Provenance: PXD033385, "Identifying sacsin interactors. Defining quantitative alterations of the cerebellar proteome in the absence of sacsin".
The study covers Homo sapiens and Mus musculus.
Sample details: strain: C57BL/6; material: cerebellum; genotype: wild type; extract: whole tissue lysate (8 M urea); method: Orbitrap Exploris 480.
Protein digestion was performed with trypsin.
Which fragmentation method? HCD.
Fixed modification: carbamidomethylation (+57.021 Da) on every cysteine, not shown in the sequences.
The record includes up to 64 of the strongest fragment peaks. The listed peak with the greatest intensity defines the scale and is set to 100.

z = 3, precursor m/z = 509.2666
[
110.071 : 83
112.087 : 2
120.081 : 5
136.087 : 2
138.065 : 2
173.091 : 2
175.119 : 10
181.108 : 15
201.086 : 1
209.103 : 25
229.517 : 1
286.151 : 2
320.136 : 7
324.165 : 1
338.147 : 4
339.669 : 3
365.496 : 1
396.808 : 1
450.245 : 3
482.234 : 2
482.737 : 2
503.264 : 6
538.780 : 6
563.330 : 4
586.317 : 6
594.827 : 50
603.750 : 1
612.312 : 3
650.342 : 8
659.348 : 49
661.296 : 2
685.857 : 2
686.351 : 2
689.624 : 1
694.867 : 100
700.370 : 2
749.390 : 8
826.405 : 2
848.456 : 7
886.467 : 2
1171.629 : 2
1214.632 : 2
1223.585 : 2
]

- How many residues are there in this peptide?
  Residue count: 13.

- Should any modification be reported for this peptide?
  Modifications to report: none.

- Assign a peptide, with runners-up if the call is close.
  {"HAEPSRVGELFQR": "high, 99%"}

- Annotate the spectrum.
  - immonium H, 110.07
- immonium R-NH3, 112.09
- immonium F, 120.08
- internal AE-CO, 173.09
- y1, 175.12
- a2, 181.11
- internal AE, 201.09
- b2, 209.10
- y2-NH3, 286.15
- b3-H2O, 320.14
- b3, 338.15
- b6²⁺, 339.67
- y3, 450.25
- b9²⁺, 482.23
- precursor-H2O³⁺, 503.26
- b10²⁺, 538.78
- y4, 563.33
- y10-NH3²⁺, 586.32
- y10²⁺, 594.83
- b11²⁺, 612.31
- y11-H2O²⁺, 650.34
- y11²⁺, 659.35
- y12-H2O²⁺, 685.86
- y12-NH3²⁺, 686.35
- y12²⁺, 694.87
- y6, 749.39
- y7, 848.46
- y10-NH3, 1171.63

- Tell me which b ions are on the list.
  b2, b3, b6, b9, b10 and b11.

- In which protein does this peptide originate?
  Alpha-internexin (INA, Q16352, Homo sapiens), residues 133 to 145; the same sequence is also encoded elsewhere (other genes: 1).

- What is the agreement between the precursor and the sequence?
  The deviation from the calculated m/z of 509.2672 is -1.1 ppm.